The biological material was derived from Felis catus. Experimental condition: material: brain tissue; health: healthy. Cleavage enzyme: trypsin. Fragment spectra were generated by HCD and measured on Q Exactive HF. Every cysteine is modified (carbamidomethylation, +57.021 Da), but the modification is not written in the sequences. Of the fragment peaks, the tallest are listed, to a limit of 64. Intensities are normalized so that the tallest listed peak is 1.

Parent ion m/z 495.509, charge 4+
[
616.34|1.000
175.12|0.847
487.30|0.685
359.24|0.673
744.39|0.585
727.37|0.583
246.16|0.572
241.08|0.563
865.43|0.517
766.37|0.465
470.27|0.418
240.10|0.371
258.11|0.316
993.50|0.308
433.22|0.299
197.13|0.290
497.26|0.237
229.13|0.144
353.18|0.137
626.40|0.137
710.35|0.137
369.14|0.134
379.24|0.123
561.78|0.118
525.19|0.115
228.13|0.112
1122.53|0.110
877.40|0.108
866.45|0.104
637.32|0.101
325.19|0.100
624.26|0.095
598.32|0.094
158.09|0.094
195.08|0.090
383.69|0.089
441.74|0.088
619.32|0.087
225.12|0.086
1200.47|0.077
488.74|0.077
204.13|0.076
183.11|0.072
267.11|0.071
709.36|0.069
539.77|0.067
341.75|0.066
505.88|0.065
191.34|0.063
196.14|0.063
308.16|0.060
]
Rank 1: KIHEEEVQELQEQLAR, 0.99
PTMs: none; Chemical formula: C84H139N25O30; Calculated monoisotopic mass: 1978.0120 Da; Bond coverage: 12 of 15; Organism: Felis catus; Stretches of unproven order: K1-H3
Annotation: y1-NH3 (158.09); y1 (175.12); int VQ (228.13); y2-NH3 (229.13); int QE-H2O (240.10); y2 (246.16); int QE (258.11); int HE (267.11); y3 (359.24); b3 (379.24); b6^2+ (383.69); b7^2+ (433.22); y4-NH3 (470.27); y4 (487.30); b8-NH3^2+ (488.74); b8^2+ (497.26); int HEEE (525.19); b9^2+ (561.78); y5-H2O (598.32); y5 (616.34); b5-H2O (619.32); b5 (637.32); y6-NH3 (727.37); y6 (744.39); b6 (766.37); b7 (865.43); b8 (993.50); b9 (1122.53)